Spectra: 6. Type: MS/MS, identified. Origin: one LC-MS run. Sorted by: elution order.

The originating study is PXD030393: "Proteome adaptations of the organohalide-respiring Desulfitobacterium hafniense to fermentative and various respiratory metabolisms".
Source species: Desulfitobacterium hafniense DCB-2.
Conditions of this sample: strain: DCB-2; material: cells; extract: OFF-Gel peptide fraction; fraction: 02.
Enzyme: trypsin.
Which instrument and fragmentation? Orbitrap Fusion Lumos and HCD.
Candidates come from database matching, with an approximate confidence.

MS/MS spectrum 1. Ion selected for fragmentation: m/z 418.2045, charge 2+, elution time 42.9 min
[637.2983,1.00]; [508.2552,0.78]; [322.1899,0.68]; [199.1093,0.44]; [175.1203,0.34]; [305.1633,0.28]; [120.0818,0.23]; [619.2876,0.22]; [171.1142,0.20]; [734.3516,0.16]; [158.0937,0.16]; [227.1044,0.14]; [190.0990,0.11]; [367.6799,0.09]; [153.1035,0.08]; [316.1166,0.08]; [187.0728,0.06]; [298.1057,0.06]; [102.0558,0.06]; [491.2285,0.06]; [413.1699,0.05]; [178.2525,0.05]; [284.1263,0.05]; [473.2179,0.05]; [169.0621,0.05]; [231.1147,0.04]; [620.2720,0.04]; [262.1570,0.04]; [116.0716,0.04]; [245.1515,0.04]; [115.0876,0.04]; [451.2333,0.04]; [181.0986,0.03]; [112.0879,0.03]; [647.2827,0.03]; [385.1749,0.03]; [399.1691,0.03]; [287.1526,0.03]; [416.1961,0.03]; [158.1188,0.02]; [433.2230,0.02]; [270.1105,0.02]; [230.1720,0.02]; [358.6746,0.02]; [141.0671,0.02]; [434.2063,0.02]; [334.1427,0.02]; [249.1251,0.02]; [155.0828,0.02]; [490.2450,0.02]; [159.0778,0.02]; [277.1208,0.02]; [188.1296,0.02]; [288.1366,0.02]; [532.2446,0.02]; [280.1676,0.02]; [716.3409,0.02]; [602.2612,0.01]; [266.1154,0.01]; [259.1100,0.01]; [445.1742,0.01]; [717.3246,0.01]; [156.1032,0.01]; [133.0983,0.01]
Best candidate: TPEGEFR 99%
Peak annotations:
- imm E, 102.0558
- imm R-NH3, 112.0879
- imm F, 120.0818
- y1-NH3, 158.0937
- EG-CO internal, 159.0778
- EG-H2O internal, 169.0621
- a2, 171.1142
- y1, 175.1203
- b2-H2O, 181.0986
- EG internal, 187.0728
- b2, 199.1093
- PE internal, 227.1044
- EF-CO internal, 249.1251
- EF-H2O internal, 259.1100
- PEG-H2O internal, 266.1154
- EF internal, 277.1208
- PEG internal, 284.1263
- EGE-H2O internal, 298.1057
- y2-NH3, 305.1633
- EGE internal, 316.1166
- y2, 322.1899
- GEF internal, 334.1427
- y6-H2O^2+, 358.6746
- y6^2+, 367.6799
- b4, 385.1749
- PEGE internal, 413.1699
- y3-H2O, 433.2230
- y3-NH3, 434.2063
- y3, 451.2333
- y4-H2O, 490.2450
- y4-NH3, 491.2285
- y4, 508.2552
- y5-H2O, 619.2876
- y5-NH3, 620.2720
- y5, 637.2983
- y6-H2O, 716.3409
- y6-NH3, 717.3246
- y6, 734.3516

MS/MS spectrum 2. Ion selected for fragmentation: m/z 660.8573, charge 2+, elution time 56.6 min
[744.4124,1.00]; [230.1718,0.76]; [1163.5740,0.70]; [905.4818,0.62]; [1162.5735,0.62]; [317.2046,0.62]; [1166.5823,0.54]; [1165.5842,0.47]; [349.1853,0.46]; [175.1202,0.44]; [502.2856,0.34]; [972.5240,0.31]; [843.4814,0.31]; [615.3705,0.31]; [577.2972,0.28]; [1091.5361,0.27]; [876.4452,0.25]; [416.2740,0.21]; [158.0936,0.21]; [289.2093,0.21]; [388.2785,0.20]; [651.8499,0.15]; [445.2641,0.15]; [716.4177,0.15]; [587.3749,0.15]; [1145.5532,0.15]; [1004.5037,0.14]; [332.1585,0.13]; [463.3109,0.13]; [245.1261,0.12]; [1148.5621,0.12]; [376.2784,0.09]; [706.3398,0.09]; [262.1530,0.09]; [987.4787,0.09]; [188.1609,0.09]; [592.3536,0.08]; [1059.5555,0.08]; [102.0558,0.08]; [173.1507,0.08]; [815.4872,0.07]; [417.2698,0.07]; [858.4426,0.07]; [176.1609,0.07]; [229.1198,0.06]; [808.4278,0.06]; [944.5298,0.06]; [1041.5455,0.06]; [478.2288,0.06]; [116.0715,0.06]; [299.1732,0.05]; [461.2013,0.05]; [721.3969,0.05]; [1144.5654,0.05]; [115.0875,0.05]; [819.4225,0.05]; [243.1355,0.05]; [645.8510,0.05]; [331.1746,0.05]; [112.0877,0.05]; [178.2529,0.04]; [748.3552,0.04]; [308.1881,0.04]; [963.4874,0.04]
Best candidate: (+229.16)-SQGLQ(+0.98)VESSR 99%
Peak annotations:
- imm E, 102.0558
- imm R-NH3, 112.0877
- y1-NH3, 158.0936
- y1, 175.1202
- Q(+0.98)V internal, 229.1198
- intact tag, 230.1718
- LQ(+0.98) internal, 243.1355
- y2-NH3, 245.1261
- y2, 262.1530
- a1, 289.2093
- QGL internal, 299.1732
- b1, 317.2046
- y3-H2O, 331.1746
- y3-NH3, 332.1585
- y3, 349.1853
- a2, 417.2698
- b2, 445.2641
- y4-NH3, 461.2013
- y4, 478.2288
- b3, 502.2856
- y5, 577.2972
- a4, 587.3749
- b4, 615.3705
- p-H2O^2+, 651.8499
- y6, 706.3398
- a5, 716.4177
- b5, 744.4124
- a6, 815.4872
- y7, 819.4225
- b6, 843.4814
- y8-H2O, 858.4426
- y8, 876.4452
- a7, 944.5298
- b7, 972.5240
- y9-NH3, 987.4787
- y9, 1004.5037
- b8-H2O, 1041.5455
- b8, 1059.5555

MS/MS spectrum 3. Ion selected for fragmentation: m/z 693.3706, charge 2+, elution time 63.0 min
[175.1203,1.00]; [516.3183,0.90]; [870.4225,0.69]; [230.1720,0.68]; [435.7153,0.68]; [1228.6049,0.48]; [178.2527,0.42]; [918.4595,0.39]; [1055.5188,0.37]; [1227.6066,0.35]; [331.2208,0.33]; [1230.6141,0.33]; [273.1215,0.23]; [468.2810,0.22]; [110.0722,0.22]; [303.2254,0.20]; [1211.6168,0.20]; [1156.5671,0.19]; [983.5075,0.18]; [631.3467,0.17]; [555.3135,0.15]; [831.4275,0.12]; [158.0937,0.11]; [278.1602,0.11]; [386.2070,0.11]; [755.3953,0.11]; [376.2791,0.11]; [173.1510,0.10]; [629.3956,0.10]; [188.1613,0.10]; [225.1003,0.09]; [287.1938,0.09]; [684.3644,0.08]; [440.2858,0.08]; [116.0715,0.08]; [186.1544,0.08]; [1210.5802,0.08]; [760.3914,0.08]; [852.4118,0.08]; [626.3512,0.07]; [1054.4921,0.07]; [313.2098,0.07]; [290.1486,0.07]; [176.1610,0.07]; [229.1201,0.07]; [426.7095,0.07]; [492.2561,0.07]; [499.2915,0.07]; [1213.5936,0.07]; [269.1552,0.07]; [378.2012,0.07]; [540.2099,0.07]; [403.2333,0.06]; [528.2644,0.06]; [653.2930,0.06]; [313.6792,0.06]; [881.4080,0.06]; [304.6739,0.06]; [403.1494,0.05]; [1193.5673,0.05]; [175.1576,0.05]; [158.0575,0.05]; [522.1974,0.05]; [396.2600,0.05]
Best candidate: (+229.16)-THSAEDLLDR 99%
Peak annotations:
- imm H, 110.0722
- y1-NH3, 158.0937
- y1, 175.1203
- HS internal, 225.1003
- DL internal, 229.1201
- intact tag, 230.1720
- y2-NH3, 273.1215
- y2, 290.1486
- a1, 303.2254
- b1, 331.2208
- b5^2+, 378.2012
- y3-NH3, 386.2070
- SAED internal, 403.1494
- y3, 403.2333
- b6-H2O^2+, 426.7095
- b6^2+, 435.7153
- a2, 440.2858
- b2, 468.2810
- b7^2+, 492.2561
- y4-NH3, 499.2915
- y4, 516.3183
- y9^2+, 528.2644
- b3, 555.3135
- b4, 626.3512
- y5, 631.3467
- p-H2O^2+, 684.3644
- b5, 755.3953
- y6, 760.3914
- y7, 831.4275
- b6-H2O, 852.4118
- b6, 870.4225
- y8, 918.4595
- b7, 983.5075
- y9, 1055.5188
- b9, 1211.6168

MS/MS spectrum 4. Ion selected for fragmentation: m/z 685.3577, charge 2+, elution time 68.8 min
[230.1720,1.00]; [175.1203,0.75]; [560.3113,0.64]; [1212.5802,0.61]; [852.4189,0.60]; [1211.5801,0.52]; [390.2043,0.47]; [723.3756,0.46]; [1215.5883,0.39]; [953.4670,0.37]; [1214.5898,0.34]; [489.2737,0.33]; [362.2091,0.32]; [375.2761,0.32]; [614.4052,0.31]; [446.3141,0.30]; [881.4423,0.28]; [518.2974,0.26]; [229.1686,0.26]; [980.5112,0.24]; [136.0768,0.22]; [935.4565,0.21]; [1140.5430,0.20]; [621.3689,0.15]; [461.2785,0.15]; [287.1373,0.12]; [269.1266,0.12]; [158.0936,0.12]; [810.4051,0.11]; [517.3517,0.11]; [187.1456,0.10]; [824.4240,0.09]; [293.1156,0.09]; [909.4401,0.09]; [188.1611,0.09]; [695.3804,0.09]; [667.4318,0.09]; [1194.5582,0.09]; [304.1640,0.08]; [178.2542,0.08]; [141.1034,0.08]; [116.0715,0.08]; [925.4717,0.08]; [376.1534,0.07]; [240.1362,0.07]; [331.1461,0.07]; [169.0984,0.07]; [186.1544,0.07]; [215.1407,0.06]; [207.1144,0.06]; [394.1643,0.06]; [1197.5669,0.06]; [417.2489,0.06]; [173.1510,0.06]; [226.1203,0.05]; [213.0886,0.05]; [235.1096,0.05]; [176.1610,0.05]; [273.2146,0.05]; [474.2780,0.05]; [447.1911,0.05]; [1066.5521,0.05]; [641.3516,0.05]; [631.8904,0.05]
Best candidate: (+229.16)-C(+57.02)VAYETIER 99%
Peak annotations:
- imm Y, 136.0768
- y1-NH3, 158.0936
- y1, 175.1203
- TI-CO internal, 187.1456
- AY-CO internal, 207.1144
- TI internal, 215.1407
- intact tag, 230.1720
- AY internal, 235.1096
- y2-NH3, 287.1373
- YE internal, 293.1156
- y2, 304.1640
- a1, 362.2091
- YET-H2O internal, 376.1534
- b1, 390.2043
- YET internal, 394.1643
- y3, 417.2489
- a2, 461.2785
- b2, 489.2737
- y4, 518.2974
- b3, 560.3113
- a4, 695.3804
- b4, 723.3756
- y6, 810.4051
- a5, 824.4240
- b5, 852.4189
- y7, 881.4423
- a6, 925.4717
- b6-H2O, 935.4565
- b6, 953.4670
- y8, 980.5112
- b7, 1066.5521

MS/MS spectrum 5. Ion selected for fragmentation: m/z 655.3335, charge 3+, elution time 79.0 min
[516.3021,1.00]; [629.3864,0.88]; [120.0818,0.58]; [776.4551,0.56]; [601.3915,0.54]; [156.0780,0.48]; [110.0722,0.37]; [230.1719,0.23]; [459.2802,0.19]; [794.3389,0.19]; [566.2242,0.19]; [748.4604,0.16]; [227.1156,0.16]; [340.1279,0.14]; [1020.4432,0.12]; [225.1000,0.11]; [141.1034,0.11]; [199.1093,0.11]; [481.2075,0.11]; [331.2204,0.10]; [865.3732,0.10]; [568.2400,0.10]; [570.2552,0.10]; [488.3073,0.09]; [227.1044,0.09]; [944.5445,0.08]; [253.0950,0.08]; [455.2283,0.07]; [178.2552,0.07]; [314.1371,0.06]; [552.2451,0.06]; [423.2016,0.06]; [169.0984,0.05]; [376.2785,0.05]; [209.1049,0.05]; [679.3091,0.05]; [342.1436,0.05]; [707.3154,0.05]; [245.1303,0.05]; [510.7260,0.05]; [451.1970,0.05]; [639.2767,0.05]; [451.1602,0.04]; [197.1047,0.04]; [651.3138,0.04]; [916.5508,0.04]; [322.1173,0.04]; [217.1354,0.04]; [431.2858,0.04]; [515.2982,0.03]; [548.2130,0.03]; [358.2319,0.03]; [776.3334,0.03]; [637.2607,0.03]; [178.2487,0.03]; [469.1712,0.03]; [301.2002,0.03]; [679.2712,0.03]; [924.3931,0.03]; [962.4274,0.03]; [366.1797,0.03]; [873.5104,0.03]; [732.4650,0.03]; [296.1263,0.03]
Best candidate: (+229.16)-TQGIFPAPESHDLDAH 99%
Peak annotations:
- imm H, 110.0722
- imm F, 120.0818
- PA-CO internal, 141.1034
- y1, 156.0780
- PA internal, 169.0984
- SH-CO internal, 197.1047
- PE-CO internal, 199.1093
- y2-H2O, 209.1049
- FP-CO internal, 217.1354
- SH internal, 225.1000
- PE internal, 227.1044
- y2, 227.1156
- intact tag, 230.1719
- FP internal, 245.1303
- HD internal, 253.0950
- PES-H2O internal, 296.1263
- PES internal, 314.1371
- SHD-H2O internal, 322.1173
- b1, 331.2204
- SHD internal, 340.1279
- y3, 342.1436
- HDL internal, 366.1797
- a2, 431.2858
- PESH internal, 451.1970
- y4, 455.2283
- b2, 459.2802
- ESHD internal, 469.1712
- HDLD internal, 481.2075
- a3, 488.3073
- y9^2+, 510.7260
- b3, 516.3021
- y5-H2O, 552.2451
- PESHD internal, 566.2242
- y5, 570.2552
- a4, 601.3915
- b4, 629.3864
- PESHDL internal, 679.3091
- y6, 707.3154
- a5, 748.4604
- y7-H2O, 776.3334
- b5, 776.4551
- b6, 873.5104
- a7, 916.5508
- b7, 944.5445
- y9, 1020.4432

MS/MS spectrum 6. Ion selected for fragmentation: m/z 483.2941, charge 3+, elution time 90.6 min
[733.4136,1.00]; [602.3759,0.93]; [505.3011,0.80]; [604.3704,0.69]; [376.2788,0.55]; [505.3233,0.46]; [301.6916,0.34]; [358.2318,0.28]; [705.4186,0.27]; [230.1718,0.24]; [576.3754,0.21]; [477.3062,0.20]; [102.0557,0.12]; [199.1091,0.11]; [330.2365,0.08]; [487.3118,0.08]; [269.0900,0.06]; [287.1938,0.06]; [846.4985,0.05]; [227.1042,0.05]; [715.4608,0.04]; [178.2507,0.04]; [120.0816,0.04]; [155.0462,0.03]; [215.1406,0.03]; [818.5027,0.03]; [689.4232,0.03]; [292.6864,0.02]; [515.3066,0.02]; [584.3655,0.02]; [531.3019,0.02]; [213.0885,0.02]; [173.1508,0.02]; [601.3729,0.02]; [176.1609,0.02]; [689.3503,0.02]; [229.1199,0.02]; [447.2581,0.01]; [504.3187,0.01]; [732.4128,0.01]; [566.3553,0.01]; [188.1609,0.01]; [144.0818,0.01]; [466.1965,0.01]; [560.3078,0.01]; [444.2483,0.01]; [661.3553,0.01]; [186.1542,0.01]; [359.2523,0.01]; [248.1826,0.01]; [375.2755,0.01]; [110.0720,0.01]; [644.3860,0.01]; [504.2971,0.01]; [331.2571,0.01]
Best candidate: (+229.16)-GAFVELPEK(+229.16) 99%
Peak annotations:
- imm E, 102.0557
- imm F, 120.0816
- PE-CO internal, 199.1091
- PE internal, 227.1042
- VE internal, 229.1199
- intact tag, 230.1718
- b1, 287.1938
- y3-H2O^2+, 292.6864
- y3^2+, 301.6916
- a2, 330.2365
- b2, 358.2318
- y1-NH3, 359.2523
- y1, 376.2788
- a3, 477.3062
- y2-H2O, 487.3118
- b3, 505.3011
- y2, 505.3233
- a4, 576.3754
- y3-H2O, 584.3655
- y3, 602.3759
- b4, 604.3704
- a5, 705.4186
- y4, 715.4608
- b5, 733.4136
- a6, 818.5027
- b6, 846.4985